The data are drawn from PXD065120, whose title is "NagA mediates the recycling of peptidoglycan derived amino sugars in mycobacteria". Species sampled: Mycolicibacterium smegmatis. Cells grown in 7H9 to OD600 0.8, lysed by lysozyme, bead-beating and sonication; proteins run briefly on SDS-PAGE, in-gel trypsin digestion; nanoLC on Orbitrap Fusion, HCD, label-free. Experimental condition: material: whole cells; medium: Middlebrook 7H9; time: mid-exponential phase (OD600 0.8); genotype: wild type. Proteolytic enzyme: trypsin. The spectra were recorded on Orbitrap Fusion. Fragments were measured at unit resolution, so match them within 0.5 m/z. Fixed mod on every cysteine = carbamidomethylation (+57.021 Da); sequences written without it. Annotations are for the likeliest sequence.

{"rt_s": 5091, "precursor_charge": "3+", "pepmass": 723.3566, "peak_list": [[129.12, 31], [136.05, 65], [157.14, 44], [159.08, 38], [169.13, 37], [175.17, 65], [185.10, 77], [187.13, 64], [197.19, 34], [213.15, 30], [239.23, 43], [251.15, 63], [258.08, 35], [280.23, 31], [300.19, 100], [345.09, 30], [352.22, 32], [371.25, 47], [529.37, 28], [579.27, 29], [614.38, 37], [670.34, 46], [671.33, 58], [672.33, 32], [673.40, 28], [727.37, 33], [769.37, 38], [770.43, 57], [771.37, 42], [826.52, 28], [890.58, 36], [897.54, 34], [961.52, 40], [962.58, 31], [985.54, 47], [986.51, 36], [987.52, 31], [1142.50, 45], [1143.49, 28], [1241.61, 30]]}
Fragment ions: 157.14 = a_2 or y_1-H2O, 159.08 = W immonium, 175.17 = y_1, 185.10 = b_2, 300.19 = b_3, 371.25 = b_4, 529.37 = a_6, 1142.50 = y_9, 1143.49 = y_9 13C, 1241.61 = y_10
Likeliest peptide: LADAVSADAIVWMNQVHGDR [90%]
Molecular formula: C93H146N28O30S | Calculated monoisotopic mass: 2167.0480 Da | Precursor error: -0.0 ppm | Matched intensity: 30% | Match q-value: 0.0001 | Organism: Mycolicibacterium smegmatis | Order not fixed by the main ion series: L1-A2, V5-I10, W12-D19